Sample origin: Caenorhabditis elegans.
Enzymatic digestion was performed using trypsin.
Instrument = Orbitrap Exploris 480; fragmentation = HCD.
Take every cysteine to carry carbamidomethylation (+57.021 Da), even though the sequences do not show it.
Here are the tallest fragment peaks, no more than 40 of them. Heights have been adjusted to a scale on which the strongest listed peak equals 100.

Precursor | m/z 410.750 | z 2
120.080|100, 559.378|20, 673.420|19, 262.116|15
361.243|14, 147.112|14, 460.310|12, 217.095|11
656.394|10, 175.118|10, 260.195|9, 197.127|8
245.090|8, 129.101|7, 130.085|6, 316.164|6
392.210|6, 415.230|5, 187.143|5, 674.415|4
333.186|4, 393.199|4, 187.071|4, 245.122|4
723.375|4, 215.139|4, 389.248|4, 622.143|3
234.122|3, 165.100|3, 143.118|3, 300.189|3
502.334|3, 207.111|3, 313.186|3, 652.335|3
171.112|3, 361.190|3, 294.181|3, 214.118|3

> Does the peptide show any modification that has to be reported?
No, nothing to report.

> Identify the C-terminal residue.
The residue is lysine (K).

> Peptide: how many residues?
Number of residues: 7.

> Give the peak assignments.
147.11 (y1 +K), 260.20 (y2 +L), 361.24 (y3 +T), 460.31 (y4 +V), 559.38 (y5 +V), 673.42 (y6 +N), 262.12 (b2 +FN), 129.10 (y1-H2O), 130.09 (y1-NH3), 656.39 (y6-NH3), 245.09 (b2-NH3), 234.12 (a2), 333.19 (a3), 187.14 (TL-CO internal), 197.13 (TL-H2O internal), 214.12 (NV internal), 215.14 (TL internal), 300.19 (VVT internal), 313.19 (NVV internal), 120.08 (immonium F)

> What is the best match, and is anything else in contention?
FNVVTLK 99%

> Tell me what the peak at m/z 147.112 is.
m/z 147.112 is assigned as y1, that is, the last residue (K), charge 1+.

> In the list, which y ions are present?
y1, y2, y3, y4, y5 and y6.

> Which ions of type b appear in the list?
b2.